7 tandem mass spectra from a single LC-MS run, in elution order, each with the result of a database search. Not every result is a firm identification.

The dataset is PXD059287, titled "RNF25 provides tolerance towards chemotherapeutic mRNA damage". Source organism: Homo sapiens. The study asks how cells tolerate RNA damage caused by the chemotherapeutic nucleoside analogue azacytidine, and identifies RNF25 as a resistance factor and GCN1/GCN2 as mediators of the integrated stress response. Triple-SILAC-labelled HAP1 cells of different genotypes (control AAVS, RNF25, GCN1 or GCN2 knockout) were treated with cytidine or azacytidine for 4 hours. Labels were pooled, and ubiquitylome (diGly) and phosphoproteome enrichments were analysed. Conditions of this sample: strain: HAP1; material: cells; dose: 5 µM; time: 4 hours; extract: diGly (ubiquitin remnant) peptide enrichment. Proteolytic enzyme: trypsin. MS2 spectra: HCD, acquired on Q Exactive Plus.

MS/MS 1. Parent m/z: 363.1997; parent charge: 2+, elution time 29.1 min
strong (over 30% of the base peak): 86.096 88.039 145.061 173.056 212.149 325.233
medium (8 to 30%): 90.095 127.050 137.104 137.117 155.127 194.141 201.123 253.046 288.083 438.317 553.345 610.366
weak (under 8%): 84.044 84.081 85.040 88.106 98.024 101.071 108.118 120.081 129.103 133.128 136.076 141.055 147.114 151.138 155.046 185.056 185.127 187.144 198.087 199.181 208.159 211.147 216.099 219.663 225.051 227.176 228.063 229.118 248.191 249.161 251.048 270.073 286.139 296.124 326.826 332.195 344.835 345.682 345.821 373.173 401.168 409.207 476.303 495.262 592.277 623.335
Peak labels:
* 155.127 = y1
* 212.149 = y2
* 325.233 = y3
* 438.317 = y4
* 219.663 = y4(2+)
* 553.345 = y5
* 610.366 = y6
* 173.056 = b2
* 288.083 = b3
* 401.168 = b4
* 137.117 = y1-H2O
* 211.147 = y4-NH3(2+)
* 155.046 = b2-H2O
* 270.073 = b3-H2O
* 88.039 = a1
* 145.061 = a2
* 373.173 = a4
* 199.181 = int IL-CO
* 201.123 = int DI-CO
* 227.176 = int IL
* 229.118 = int DI
* 286.139 = int GDI
* 86.096 = imm L/I
Peptide candidates: {"DGDILGK[+8.0142]": "99%"}
Mods: a heavy SILAC label on K7
Intensity explained: 72%
Stretches of unproven order: none

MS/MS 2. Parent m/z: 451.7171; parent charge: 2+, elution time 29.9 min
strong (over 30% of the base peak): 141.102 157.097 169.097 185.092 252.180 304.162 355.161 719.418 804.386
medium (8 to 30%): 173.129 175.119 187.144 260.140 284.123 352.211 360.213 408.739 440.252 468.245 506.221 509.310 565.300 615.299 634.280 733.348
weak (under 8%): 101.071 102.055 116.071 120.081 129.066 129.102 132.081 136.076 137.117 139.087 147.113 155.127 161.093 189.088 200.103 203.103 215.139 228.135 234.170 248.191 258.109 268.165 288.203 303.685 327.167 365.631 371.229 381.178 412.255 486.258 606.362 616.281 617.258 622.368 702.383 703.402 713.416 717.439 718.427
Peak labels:
* 371.229 = y3
* 486.258 = y4
* 615.299 = y5
* 468.245 = y4-H2O
* 260.140 = a2
* 102.055 = imm E
Peptide candidates: {"TWEDVSR[+10.0083]": "40%"}

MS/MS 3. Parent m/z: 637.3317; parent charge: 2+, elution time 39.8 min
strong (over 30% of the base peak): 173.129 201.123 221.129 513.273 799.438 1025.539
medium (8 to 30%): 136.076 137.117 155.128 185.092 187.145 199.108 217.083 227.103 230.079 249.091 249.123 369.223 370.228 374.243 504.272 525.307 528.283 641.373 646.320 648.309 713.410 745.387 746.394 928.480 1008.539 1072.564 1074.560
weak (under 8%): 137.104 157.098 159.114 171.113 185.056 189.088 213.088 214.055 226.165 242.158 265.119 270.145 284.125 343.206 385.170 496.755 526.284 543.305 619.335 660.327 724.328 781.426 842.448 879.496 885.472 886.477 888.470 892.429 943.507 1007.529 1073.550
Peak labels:
* 155.128 = y1
* 242.158 = y2
* 343.206 = y3
* 528.283 = y5
* 641.373 = y6
* 799.438 = y8
* 928.480 = y9
* 1025.539 = y10
* 513.273 = y10(2+)
* 249.123 = b2
* 137.117 = y1-H2O
* 781.426 = y8-H2O
* 1007.529 = y10-H2O
* 504.272 = y10-H2O(2+)
* 221.129 = a2
* 284.125 = int PEG
* 385.170 = int PEGT
Peptide candidates: {"TFPEGTLGQTSK[+8.0142]": "99%"}
Mods: a heavy SILAC label on K12
Intensity explained: 41%
Stretches of unproven order: T1-F2, G5-T6, G8-Q9

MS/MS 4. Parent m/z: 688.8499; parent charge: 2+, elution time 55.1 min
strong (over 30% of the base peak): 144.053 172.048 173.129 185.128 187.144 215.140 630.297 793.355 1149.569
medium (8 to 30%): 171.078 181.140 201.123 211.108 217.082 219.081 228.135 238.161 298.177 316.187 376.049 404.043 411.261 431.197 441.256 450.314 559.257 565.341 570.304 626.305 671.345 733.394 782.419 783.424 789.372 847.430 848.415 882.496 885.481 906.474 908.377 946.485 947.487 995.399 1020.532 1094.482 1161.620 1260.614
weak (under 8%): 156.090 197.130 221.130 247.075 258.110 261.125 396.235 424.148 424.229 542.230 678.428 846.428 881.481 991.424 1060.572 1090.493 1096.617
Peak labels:
* 181.140 = y1
* 238.161 = y2
* 450.314 = y4
* 565.341 = y5
* 678.428 = y6
* 1020.532 = y8
* 1149.569 = y9
* 228.135 = b2
* 211.108 = b2-NH3
Peptide candidates: {"VQENC[+125.0477]IDLVGR[+6.0201]": "90%"}

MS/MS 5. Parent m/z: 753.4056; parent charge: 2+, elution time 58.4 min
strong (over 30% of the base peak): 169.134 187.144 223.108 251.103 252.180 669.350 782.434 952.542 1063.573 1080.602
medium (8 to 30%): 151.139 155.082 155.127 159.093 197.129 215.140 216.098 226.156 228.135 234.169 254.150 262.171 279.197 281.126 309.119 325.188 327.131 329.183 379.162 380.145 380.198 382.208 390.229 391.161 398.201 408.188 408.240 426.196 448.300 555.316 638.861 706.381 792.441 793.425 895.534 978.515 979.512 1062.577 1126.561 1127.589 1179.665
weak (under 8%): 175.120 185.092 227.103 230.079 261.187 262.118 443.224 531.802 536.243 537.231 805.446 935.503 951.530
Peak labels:
* 151.139 = y1
* 279.197 = y2
* 408.240 = y3
* 555.316 = y4
* 669.350 = y5
* 782.434 = y6
* 895.534 = y7
* 952.542 = y8
* 1080.602 = y9
* 1179.665 = y10
* 638.861 = y11(2+)
* 230.079 = b3
* 327.131 = b4
* 426.196 = b5
* 261.187 = y2-H2O
* 262.171 = y2-NH3
* 390.229 = y3-H2O
* 935.503 = y8-NH3
* 1062.577 = y9-H2O
* 1063.573 = y9-NH3
* 531.802 = y9-H2O(2+)
* 309.119 = b4-H2O
* 408.188 = b5-H2O
* 536.243 = b6-H2O
* 537.231 = b6-NH3
* 398.201 = a5
* 155.082 = int GP
* 169.134 = int PV-CO
* 197.129 = int PV
* 228.135 = int VQ
* 254.150 = int GPV
* 262.118 = int NF
* 325.188 = int PVQ
* 382.208 = int GPVQ
* 391.161 = int NFE
Peptide candidates: {"GDGPVQGIINFEQK[+4.0251]": "90%"}
Mods: a SILAC label on K14
Intensity explained: 56%
Stretches of unproven order: G1-G3

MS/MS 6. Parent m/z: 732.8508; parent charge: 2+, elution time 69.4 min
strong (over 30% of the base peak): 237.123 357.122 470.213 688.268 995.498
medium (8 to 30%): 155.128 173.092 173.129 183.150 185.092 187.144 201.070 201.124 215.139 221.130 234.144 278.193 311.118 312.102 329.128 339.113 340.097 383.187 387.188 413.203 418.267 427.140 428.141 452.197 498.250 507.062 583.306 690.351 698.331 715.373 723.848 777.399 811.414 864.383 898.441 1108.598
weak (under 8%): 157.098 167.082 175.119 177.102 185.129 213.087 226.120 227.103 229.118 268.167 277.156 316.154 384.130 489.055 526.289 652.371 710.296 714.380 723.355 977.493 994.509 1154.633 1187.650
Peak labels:
* 155.128 = y1
* 383.187 = y2
* 583.306 = y4
* 698.331 = y5
* 811.414 = y6
* 898.441 = y7
* 498.250 = y8(2+)
* 1108.598 = y9
* 357.122 = b2
* 470.213 = b3
* 995.498 = b8
* 339.113 = b2-H2O
* 340.097 = b2-NH3
* 452.197 = b3-H2O
* 864.383 = b7-H2O
* 977.493 = b8-H2O
* 329.128 = a2
* 723.848 = p-H2O(2+)
* 157.098 = int PS-CO
* 167.082 = int PS-H2O
* 173.129 = int SL-CO
* 185.092 = int PS
* 201.124 = int SL
* 229.118 = int LD
* 316.154 = int SLD
* 413.203 = int PSLD
* 526.289 = int PSLDL
Peptide candidates: {"QC[+125.0477]LPSLDLSC[+125.0477]K[+8.0142]": "90%"}

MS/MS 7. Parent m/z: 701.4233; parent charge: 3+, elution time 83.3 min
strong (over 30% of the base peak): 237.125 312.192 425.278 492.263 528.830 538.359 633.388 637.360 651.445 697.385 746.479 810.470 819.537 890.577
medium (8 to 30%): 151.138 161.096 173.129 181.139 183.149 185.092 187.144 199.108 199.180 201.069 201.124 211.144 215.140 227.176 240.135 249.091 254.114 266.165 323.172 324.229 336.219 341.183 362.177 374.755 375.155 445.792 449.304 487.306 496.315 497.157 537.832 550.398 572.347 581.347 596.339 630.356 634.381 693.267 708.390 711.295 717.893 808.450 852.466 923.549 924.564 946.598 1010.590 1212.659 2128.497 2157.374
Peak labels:
* 151.138 = y1
* 336.219 = y3
* 449.304 = y4
* 596.339 = y5
* 697.385 = y6
* 810.470 = y7
* 923.549 = y8
* 1010.590 = y9
* 199.108 = b2
* 312.192 = b3
* 425.278 = b4
* 538.359 = b5
* 651.445 = b6
* 819.537 = b8
* 890.577 = b9
* 633.388 = y6-CH4SO
* 717.893 = y14-NH3(2+)
* 173.129 = int SL-CO
* 183.149 = int PI-CO
* 187.144 = int IT-CO
* 199.180 = int II-CO
* 201.124 = int SL
* 211.144 = int PI
* 215.140 = int IT
* 227.176 = int II
* 240.135 = int PAA
* 249.091 = int TM[+15.9949]
* 324.229 = int PII
* 341.183 = int PAAT
* 362.177 = int ITM[+15.9949]
* 550.398 = int PIIII
Peptide candidates: {"TPIIIIPAATTSLITM[+15.9949]LNAK[+4.0251]": "98%"}
Mods: oxidation on M16 and a SILAC label on K20
Intensity explained: 61%
Stretches of unproven order: T1-P2, P7-A8, N18-A19